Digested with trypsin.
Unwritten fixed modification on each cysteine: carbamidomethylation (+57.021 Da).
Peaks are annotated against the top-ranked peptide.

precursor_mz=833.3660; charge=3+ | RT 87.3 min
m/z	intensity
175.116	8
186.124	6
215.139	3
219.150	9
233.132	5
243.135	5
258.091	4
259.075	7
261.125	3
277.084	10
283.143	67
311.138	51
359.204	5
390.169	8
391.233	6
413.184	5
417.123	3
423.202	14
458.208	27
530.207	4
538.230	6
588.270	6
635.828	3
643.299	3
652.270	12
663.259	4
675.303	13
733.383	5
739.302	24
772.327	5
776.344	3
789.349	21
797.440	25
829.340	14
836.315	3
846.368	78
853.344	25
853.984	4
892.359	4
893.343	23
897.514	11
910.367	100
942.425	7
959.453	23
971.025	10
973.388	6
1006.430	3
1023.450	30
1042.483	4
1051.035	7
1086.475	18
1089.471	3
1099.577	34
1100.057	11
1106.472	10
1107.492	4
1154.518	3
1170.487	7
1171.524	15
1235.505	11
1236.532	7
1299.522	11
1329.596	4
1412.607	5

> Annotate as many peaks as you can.
y1 +R = 175.116; y3 +TM(+15.99) = 423.202; y4 +D = 538.230; y5 +N = 652.270; y6 +S = 739.302; y7 +N = 853.344; y8 +G = 910.367; y9 +I = 1023.450; y10 +M(+15.99) = 1170.487; y11 +E = 1299.522; y12 +L = 1412.607; b2 +FY = 311.138; b3 +F = 458.208; b8 = 973.388; b9 +L = 1086.475; y3-64 = 359.204; y5-64 = 588.270; y6-64 = 675.303; y7-64 = 789.349; y7-17 = 836.315; y8-64 = 846.368; y8-18 = 892.359; y8-17 = 893.343; y9-64 = 959.453; y9-17 = 1006.430; a2 = 283.143; int. LE-28 = 215.139; int. M(+15.99)I-28 = 233.132; int. LE = 243.135; int. EM(+15.99)-18 = 259.075; int. M(+15.99)I = 261.125; int. EM(+15.99) = 277.084; int. LEM(+15.99) = 390.169; int. GDED = 417.123

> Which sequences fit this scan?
{"FYFVGDEDLLEM(+15.99)IGNSNDTM(+15.99)R": "almost certain"}

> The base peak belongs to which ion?
It is y8 at m/z 910.367: the last 8 residues (GNSNDTMR), charge 1+.